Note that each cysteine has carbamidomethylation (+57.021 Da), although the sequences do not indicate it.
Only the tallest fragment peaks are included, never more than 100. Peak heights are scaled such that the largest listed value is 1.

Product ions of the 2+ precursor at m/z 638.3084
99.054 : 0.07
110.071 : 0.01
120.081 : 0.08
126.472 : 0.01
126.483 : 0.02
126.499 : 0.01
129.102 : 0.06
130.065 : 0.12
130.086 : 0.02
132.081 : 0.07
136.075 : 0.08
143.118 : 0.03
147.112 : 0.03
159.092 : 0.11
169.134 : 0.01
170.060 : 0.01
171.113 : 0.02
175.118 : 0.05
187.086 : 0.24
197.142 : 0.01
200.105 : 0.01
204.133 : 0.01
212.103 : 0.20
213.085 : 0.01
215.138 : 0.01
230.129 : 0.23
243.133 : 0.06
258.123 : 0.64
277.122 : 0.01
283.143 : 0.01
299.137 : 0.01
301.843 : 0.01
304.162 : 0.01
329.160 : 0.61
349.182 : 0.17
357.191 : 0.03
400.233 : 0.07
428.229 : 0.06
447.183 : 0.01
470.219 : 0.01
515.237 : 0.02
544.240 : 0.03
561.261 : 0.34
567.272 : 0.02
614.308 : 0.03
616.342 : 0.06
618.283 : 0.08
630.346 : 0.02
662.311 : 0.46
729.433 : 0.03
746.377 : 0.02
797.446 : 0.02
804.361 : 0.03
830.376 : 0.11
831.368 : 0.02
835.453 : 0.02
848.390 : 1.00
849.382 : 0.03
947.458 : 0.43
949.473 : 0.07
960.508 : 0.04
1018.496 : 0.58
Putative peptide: AWAVWTPDSSR, 99%
Mods: none | Monoisotopic mass: 1274.6044 Da | Explained intensity: 75% | Bonds covered: 7 of 10 | From protein: NAD-dependent epimerase/dehydratase domain-containing protein (SMACR_06898, A0A8S8ZZ93) | Residues whose order the peaks leave open: A1-W2, P7-D8
Assignments: y7 (848.390); b2 (258.123); b3 (329.160); y9 (1018.496); y6 (662.311); y8 (947.458); y5 (561.261); a2 (230.129); y3 (349.182); y7-H2O (830.376); imm(W) (159.092); a4 (400.233); b4 (428.229); y1 (175.118); y5-NH3 (544.240); int AV-CO (143.118); int WAV (357.191); b5 (614.308); y7-NH3 (831.368); int AV (171.113); y4-NH3 (447.183); int PD (213.085)

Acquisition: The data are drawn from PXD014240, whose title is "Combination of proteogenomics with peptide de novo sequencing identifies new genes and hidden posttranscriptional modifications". Source organism: Sordaria macrospora. Sample details: strain: R19027 (wild type); genotype: wild type; genome: PRJNA391581; material: mycelium; time: 7 days; medium: BMM liquid medium; method: trypsin digestion, pH 8. Digested with trypsin.